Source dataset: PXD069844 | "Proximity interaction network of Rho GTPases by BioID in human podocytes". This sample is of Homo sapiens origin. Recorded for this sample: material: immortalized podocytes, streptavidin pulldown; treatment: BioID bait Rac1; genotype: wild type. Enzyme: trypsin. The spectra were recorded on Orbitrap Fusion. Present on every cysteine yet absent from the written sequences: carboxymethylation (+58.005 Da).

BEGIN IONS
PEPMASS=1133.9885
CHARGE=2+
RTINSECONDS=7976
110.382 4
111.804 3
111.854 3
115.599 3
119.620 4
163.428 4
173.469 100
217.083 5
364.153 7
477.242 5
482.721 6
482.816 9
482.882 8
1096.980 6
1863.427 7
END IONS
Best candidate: SEFLLTDYFEEDPNSAM[Oxidation]DK (0.60)
Annotation: 217.083 -> b2, 364.153 -> b3, 477.242 -> b4